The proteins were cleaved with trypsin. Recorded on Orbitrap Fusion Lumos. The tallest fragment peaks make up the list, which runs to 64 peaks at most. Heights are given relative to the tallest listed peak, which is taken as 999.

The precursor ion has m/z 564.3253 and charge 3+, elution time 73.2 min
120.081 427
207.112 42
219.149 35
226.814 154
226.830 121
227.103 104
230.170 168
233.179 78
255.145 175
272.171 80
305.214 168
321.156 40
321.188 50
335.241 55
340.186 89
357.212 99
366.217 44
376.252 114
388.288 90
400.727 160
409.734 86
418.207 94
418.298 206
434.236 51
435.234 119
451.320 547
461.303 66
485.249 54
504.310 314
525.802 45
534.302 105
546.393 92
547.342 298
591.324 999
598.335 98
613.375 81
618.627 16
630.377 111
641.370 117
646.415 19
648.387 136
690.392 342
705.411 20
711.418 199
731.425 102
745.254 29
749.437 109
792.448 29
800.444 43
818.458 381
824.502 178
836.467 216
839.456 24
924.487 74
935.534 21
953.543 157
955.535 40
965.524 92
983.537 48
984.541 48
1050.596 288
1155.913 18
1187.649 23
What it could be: {"[+304.2071]-AQHPEILLFYR": "99%"}
Elemental formula: C74[13C]7H124N18[15N]2O19
Monoisotopic mass: 1689.9527 Da
Matched intensity: 30%
Neutral mass: 1689.954 Da
Residues the ladder does not order: F9-R11
Assignments:
y3	485.249
y4	598.335
y5	711.418
y6	824.502
y7	953.543
y8	1050.596
y8(2+)	525.802
y9	1187.649
b1	376.252
b2	504.310
b3	641.370
b3(2+)	321.188
b5(2+)	434.236
y2-17	321.156
y7-18	935.534
a3	613.375
int. PEI	340.186
F immonium	120.081
intact tag	305.214